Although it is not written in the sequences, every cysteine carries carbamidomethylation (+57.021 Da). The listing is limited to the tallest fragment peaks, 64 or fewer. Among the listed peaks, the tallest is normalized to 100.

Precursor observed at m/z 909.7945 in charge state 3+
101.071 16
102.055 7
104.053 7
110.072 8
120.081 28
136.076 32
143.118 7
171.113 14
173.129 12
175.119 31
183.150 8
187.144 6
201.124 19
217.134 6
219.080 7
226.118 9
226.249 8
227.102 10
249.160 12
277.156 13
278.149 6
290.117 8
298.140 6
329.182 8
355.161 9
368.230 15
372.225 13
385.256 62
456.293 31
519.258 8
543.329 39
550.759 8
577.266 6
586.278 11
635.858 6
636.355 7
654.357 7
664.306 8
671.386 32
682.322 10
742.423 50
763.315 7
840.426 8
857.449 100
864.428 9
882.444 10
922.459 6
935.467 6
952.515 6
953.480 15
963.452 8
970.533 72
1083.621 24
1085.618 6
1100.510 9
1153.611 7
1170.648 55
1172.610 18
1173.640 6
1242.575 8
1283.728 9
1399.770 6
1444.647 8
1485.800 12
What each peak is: 101.071 is imm(Q) | 104.053 is imm(M) | 136.076 is imm(Y) | 143.118 is a2 | 171.113 is b2 | 173.129 is internal-SL-CO | 175.119 is y1 | 201.124 is internal-SL | 219.080 is internal-AM(ox) | 290.117 is internal-AM(ox)A | 329.182 is b4 | 368.230 is y3-NH3 | 385.256 is y3 | 456.293 is y4 | 519.258 is b5 | 543.329 is y5 | 654.357 is y6-NH3 | 664.306 is b6-H2O | 671.386 is y6 | 682.322 is b6 | 742.423 is y7 | 840.426 is y8-NH3 | 857.449 is y8 | 864.428 is b8-H2O | 882.444 is b8 | 935.467 is b9-H2O | 952.515 is y9-H2O | 953.480 is b9 | 970.533 is y9 | 1083.621 is y10 | 1100.510 is b10 | 1153.611 is y11-NH3 | 1170.648 is y11 | 1242.575 is b12 | 1283.728 is y12 | 1444.647 is b14 | 1485.800 is y14
Candidate: VAGTW(kyn)YSLAM(ox)AASDISLLDAQSAPLR (0.90)
Mods: oxidation to kynurenine on W5 and oxidation on M10
Formula: C119H191N31O40S
Explained intensity: 76%
Bonds covered: 19 of 25
Protein: Beta-lactoglobulin (LGB, P02754)
Position in protein: 31-56
Species: Bos taurus
Neutral mass: 2726.362 Da
Residues whose order the peaks leave open: V1-A2, G3-T4, S7-L8, S13-D14, P24-L25

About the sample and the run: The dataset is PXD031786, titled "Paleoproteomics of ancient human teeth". Taxon: Homo sapiens. Sample details: material: ancient tooth. Proteins were digested with trypsin. Tandem mass spectra were obtained on Orbitrap Exploris 480.